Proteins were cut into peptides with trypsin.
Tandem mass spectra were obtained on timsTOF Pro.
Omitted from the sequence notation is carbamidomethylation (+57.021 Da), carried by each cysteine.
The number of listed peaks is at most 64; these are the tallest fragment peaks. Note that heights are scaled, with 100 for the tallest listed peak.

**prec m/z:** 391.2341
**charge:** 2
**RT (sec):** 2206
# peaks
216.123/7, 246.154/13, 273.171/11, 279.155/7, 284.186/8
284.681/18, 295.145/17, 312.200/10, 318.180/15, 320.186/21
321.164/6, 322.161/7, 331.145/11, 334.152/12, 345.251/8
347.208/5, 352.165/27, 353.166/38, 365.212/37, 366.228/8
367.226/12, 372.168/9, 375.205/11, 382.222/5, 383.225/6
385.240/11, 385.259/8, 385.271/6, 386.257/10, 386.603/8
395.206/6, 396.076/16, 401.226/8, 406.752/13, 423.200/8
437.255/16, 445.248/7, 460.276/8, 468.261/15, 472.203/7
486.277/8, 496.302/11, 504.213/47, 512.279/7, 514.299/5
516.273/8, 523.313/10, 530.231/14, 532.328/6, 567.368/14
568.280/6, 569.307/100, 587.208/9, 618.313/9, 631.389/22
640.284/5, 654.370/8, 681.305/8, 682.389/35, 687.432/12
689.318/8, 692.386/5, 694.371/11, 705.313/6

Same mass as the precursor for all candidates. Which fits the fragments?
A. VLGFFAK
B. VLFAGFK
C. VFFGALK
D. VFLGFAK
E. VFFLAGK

It is A, VLGFFAK. Matching the b and y ions to the spectrum gives 4 for A, 2 for B, 1 for C, 2 for D and 1 for E.

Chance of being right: 0.95
Explained peaks: 318.180 [internal-LGF] | 347.208 [y3-H2O] | 352.165 [internal-GFF] | 365.212 [y3] | 382.222 [prec-H2O++] | 423.200 [internal-GFFA] | 512.279 [y4] | 569.307 [y5] | 682.389 [y6]